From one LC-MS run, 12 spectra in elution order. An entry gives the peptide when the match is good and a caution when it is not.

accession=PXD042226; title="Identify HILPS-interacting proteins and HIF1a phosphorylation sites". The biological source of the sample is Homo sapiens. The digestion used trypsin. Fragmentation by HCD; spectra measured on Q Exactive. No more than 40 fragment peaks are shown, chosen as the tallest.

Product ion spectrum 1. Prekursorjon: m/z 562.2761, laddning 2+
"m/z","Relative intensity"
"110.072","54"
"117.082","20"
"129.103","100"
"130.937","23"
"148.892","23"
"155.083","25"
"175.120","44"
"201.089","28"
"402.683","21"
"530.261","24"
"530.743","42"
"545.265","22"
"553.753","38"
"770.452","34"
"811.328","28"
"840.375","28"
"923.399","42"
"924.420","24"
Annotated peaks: [(175.12, "y1"), (923.40, "y8"), (545.27, "b5")]
Candidate peptides:
1. KADETNTTSR via the M+1 peak: 0.80
2. anything else: 0.20

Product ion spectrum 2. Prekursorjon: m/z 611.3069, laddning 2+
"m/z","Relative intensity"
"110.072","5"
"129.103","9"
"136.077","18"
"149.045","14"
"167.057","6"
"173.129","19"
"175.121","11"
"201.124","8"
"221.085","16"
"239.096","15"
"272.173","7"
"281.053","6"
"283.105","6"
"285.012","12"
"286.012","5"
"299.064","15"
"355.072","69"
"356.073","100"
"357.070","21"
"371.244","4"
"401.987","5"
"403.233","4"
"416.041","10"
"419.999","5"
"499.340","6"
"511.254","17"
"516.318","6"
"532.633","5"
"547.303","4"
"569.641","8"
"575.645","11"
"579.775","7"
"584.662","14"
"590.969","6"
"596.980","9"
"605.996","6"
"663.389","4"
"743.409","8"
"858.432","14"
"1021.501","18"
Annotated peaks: [(175.12, "y1"), (272.17, "y2"), (371.24, "y3"), (499.34, "y4"), (743.41, "y6"), (858.43, "y7"), (1021.50, "y8"), (511.25, "y8++"), (201.12, "b2"), (173.13, "a2"), (136.08, "immonium Y")]
Candidate peptides:
1. SLYDEDKVPR: 0.90
Monoisotopic mass: 1220.6037 Da | Order not shown by the fragments: S1-L2, E5-D6

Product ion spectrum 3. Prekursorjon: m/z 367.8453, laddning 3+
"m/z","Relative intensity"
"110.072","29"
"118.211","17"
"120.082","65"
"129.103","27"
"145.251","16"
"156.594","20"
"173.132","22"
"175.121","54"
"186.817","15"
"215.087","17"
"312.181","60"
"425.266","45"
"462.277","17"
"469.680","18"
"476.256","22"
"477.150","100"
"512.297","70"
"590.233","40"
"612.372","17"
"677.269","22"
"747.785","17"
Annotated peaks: [(175.12, "y1"), (312.18, "y2"), (156.59, "y2++"), (425.27, "y3"), (512.30, "y4"), (477.15, "b4"), (590.23, "b5"), (677.27, "b6"), (110.07, "immonium H")]
Candidate peptides:
1. M[+15.9949]S[-18.0106]MEISIHR: 0.35
2. M[+15.9949]SME[-18.0106]ISIHR: 0.35
3. MS[-18.0106]M[+15.9949]EISIHR: 0.15
The site of the modification is ambiguous.

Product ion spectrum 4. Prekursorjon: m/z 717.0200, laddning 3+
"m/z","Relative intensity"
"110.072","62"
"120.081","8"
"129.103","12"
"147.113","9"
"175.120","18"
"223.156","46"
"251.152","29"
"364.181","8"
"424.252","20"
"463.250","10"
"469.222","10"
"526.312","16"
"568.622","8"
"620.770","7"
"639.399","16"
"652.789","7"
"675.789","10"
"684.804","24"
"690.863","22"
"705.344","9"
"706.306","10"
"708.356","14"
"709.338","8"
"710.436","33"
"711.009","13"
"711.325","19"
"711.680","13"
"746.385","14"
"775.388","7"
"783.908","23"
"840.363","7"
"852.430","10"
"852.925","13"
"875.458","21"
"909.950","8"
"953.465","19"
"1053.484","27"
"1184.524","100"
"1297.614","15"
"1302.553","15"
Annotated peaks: [(175.12, "y1"), (526.31, "y4"), (639.40, "y5"), (710.44, "y6"), (424.25, "y7++"), (690.86, "y12++"), (783.91, "y13++"), (852.43, "y14++"), (909.95, "y15++"), (840.36, "b8"), (953.47, "b9"), (1302.55, "b12"), (775.39, "y13-NH3++"), (711.01, "precursor-H2O+++"), (110.07, "immonium H"), (852.93, "y14++ M+1")]
Candidate peptides:
1. SGVSDHWALD[-18.0106]DHHALHLTR: 0.35
2. SGVSDHWALDD[-18.0106]HHALHLTR: 0.35
3. anything else: 0.30
The site of the modification is ambiguous.

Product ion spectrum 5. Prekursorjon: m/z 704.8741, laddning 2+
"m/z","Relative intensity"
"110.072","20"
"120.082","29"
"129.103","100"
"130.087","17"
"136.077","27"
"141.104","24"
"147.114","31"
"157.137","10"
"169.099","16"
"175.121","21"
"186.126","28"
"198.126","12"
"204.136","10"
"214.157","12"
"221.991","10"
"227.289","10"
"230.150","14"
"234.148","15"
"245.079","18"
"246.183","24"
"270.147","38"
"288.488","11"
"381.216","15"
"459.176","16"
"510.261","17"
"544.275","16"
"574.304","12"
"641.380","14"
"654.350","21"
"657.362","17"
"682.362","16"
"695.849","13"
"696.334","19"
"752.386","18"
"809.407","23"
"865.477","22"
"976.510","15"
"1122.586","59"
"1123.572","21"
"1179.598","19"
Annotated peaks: [(147.11, "y1"), (234.15, "y2"), (381.22, "y3"), (510.26, "y4"), (752.39, "y6"), (865.48, "y7"), (1179.60, "y9"), (654.35, "y10++"), (230.15, "b2"), (544.28, "b4"), (657.36, "b5"), (129.10, "y1-H2O"), (130.09, "y1-NH3"), (976.51, "y8-NH3"), (120.08, "immonium F")]
Candidate peptides:
1. TKE[+57.0215]QILEEFSK: 0.65
2. [+57.0215]-TKEQILEEFSK: 0.05
3. TK[+57.0215]EQILEEFSK: 0.05
4. anything else: 0.25
The site of the modification is ambiguous.

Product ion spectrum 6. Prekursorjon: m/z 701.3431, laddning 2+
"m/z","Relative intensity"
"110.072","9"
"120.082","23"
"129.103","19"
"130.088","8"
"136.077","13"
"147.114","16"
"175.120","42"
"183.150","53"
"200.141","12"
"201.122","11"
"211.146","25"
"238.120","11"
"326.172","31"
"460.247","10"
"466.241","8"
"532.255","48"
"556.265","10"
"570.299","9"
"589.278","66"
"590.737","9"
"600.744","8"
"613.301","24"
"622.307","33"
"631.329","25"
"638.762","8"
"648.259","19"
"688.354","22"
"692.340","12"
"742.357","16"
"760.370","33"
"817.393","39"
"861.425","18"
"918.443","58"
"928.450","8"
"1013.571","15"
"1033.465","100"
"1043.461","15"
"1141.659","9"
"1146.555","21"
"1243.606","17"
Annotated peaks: [(175.12, "y1"), (532.26, "y4"), (631.33, "y5"), (817.39, "y6"), (918.44, "y7"), (1033.47, "y8"), (1146.56, "y9"), (1243.61, "y10"), (622.31, "y10++"), (613.30, "y10-H2O++"), (238.12, "b3-H2O"), (692.34, "precursor-H2O++"), (183.15, "internal-PL-CO"), (211.15, "internal-PL"), (326.17, "internal-PLD")]
Candidate peptides:
1. GTPLDTE[+57.0215]VPMER: 0.35
2. GTPLDTEVPME[+57.0215]R: 0.25
3. GTPLDTEVPM[+57.0215]ER: 0.05
4. anything else: 0.35
The site of the modification is ambiguous.

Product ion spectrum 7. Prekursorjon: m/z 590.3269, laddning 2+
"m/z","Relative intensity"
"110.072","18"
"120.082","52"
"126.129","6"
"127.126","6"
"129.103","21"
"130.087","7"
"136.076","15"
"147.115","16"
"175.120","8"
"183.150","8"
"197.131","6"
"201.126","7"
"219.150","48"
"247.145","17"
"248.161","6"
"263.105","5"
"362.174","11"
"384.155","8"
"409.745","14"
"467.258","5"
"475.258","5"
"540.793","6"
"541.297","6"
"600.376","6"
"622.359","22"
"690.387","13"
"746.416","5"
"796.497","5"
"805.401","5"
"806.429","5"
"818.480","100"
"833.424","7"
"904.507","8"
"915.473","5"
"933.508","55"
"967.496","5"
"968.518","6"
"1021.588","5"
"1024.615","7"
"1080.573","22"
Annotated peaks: [(147.12, "y1"), (248.16, "y2"), (600.38, "y6"), (796.50, "y8"), (933.51, "y9"), (467.26, "y9++"), (1080.57, "y10"), (540.79, "y10++"), (247.15, "b2"), (384.16, "b3"), (833.42, "b8"), (129.10, "y1-H2O"), (130.09, "y1-NH3"), (219.15, "a2"), (197.13, "internal-PV"), (201.13, "internal-VT"), (120.08, "immonium F"), (541.30, "y10++ M+1")]
Candidate peptides:
1. VFDPVPVGVTK with a sodium ion in place of a proton (+21.982 Da); the site is not settled: 0.90

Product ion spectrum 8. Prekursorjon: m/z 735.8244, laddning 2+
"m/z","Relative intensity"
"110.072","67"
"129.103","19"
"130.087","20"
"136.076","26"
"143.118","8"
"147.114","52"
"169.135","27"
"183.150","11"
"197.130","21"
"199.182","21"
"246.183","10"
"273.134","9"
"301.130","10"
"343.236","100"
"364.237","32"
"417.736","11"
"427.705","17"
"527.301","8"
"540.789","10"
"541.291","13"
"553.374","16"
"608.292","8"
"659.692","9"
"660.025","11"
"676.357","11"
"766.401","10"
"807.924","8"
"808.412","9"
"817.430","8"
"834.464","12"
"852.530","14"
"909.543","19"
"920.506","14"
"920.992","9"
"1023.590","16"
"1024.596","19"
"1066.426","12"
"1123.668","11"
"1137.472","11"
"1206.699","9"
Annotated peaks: [(147.11, "y1"), (1066.43, "y9"), (1137.47, "y10"), (129.10, "y1-H2O"), (130.09, "y1-NH3"), (143.12, "a2"), (136.08, "immonium Y")]
Candidate peptides:
1. GLYAAFDC[+57.0215]TATMK and a sodium ion in place of a proton (+21.982 Da), position not fixed by the fragments: 0.40
2. anything else: 0.60

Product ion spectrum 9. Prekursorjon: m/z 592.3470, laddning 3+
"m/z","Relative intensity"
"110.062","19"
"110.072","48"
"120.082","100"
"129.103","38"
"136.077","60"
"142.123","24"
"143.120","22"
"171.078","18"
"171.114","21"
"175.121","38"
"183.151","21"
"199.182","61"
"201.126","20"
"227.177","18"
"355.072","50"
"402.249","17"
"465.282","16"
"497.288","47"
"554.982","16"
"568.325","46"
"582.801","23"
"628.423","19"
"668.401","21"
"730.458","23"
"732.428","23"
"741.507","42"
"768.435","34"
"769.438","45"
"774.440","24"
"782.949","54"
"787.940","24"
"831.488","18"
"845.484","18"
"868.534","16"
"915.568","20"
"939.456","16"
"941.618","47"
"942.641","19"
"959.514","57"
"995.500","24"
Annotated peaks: [(175.12, "y1"), (402.25, "y3"), (628.42, "y5"), (741.51, "y6"), (941.62, "y8"), (668.40, "y11++"), (732.43, "y13++"), (782.95, "y14++"), (831.49, "y15++"), (774.44, "y14-NH3++"), (183.15, "a2"), (110.07, "immonium H")]
Candidate peptides:
1. LPTGAQ[+0.9840]QHSILLLLNR: 0.50
2. LPTGAQQ[+0.9840]HSILLLLNR: 0.45
The site of the modification is ambiguous.

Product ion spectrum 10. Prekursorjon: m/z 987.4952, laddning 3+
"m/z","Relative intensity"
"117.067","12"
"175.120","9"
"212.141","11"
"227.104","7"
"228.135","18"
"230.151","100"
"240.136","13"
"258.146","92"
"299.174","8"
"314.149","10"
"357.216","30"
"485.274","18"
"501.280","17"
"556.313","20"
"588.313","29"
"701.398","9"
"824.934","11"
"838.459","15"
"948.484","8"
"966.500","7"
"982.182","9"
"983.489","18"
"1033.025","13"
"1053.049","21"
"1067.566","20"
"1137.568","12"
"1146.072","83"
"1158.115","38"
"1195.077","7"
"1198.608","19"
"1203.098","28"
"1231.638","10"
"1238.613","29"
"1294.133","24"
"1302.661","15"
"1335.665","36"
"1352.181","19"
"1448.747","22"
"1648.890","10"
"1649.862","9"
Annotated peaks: [(175.12, "y1"), (501.28, "y4"), (588.31, "y5"), (701.40, "y6"), (838.46, "y7"), (1067.57, "y9"), (1198.61, "y10"), (1335.67, "y11"), (1448.75, "y12"), (824.93, "y14++"), (983.49, "y17++"), (1033.03, "y18++"), (1146.07, "y20++"), (1203.10, "y21++"), (1238.61, "y22++"), (1352.18, "y24++"), (258.15, "b2"), (357.22, "b3"), (485.27, "b4"), (556.31, "b5"), (1137.57, "y20-NH3++"), (1294.13, "y23-NH3++"), (240.14, "b2-H2O"), (117.07, "a1"), (230.15, "a2"), (227.10, "internal-PE"), (228.14, "internal-VQ"), (299.17, "internal-VQA"), (314.15, "internal-QAN")]
Candidate peptides:
1. [+57.0215]-SLVQANPEVAMDSIIHMTQHISPTQR: 0.75
2. anything else: 0.25

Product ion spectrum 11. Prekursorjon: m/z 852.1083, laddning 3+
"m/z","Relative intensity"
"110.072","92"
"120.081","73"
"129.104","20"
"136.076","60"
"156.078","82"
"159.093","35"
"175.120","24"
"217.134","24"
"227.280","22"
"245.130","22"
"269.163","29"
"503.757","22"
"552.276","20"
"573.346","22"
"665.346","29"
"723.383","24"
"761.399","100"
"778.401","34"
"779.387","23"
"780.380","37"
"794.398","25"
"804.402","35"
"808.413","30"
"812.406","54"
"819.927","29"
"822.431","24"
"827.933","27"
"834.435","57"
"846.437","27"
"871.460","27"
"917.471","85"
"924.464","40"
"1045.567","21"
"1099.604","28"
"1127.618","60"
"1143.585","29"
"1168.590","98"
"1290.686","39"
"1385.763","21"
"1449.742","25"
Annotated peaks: [(156.08, "y1"), (269.16, "y2"), (804.40, "b6"), (917.47, "b7"), (1127.62, "b9"), (1290.69, "b10"), (778.40, "b12++"), (827.93, "b13++"), (1143.59, "b19++"), (812.41, "y7-NH3"), (846.44, "precursor-NH3+++"), (110.07, "immonium H"), (120.08, "immonium F"), (136.08, "immonium Y")]
Candidate peptides:
1. EREEFLIPIYHQVAVQFADLH: 0.80
2. anything else: 0.20

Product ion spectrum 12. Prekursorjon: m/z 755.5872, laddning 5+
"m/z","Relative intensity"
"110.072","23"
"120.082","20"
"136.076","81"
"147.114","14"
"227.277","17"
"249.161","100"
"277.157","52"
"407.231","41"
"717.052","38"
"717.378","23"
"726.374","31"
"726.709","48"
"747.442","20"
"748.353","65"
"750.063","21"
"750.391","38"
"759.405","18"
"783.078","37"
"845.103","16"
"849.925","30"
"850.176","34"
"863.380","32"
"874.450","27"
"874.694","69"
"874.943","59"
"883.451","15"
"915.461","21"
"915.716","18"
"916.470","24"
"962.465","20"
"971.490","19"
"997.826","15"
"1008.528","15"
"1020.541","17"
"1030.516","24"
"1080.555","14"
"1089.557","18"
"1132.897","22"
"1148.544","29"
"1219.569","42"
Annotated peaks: [(147.11, "y1"), (407.23, "y3"), (748.35, "y6"), (863.38, "y7"), (962.47, "y8"), (1148.54, "y9"), (1219.57, "y10"), (277.16, "b2"), (1008.53, "b27+++"), (249.16, "a2"), (110.07, "immonium H"), (120.08, "immonium F"), (136.08, "immonium Y")]
Candidate peptides:
1. IYVSANSGARIGLAEEIRHMFHVAWVDPEDPYK via the M+3 peak: 0.85
2. anything else: 0.15
Monoisotopic mass: 3769.8675 Da | Order not shown by the fragments: I1-Y2, V3-V23, P28-D30, P31-Y32